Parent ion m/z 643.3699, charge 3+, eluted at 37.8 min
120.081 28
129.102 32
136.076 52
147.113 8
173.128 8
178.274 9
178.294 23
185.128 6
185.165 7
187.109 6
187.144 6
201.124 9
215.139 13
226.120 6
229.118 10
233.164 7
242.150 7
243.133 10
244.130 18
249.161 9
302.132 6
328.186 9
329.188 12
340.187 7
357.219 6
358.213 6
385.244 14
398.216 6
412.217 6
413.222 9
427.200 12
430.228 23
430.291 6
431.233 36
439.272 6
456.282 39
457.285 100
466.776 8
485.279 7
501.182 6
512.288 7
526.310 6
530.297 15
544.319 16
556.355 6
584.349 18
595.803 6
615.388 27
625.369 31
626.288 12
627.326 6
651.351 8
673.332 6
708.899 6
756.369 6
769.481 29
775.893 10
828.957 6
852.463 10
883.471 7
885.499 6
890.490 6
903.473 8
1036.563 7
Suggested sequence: WFPELPLLYPEIGLLK
Confidence: 90%
Molecular formula: C98H146N18O22
Precursor mass error: +1.0 ppm
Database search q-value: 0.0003
Species: Mus musculus
Order not shown by the fragments: W1-L5, P6-L7, P10-G13
Fragment ions: y1 = 147.113; y3^2 = 187.144; y7 = 769.481; y7^2 = 385.244; y8^2 = 466.776; b5 = 673.332; b7 = 883.471; y1-18 = 129.102; imm. F = 120.081; imm. Y = 136.076

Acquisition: The sample analysed here came from Mus musculus. Sample details: material: chromatoid body from testis; genotype: Smg6 germ-cell conditional knockout (Ngn3-Cre); extract: DDX4 immunoprecipitation (chromatoid body isolation). Peptides were produced with trypsin as the protease. Fragmentation was carried out by HCD, with LTQ Orbitrap Elite as the instrument.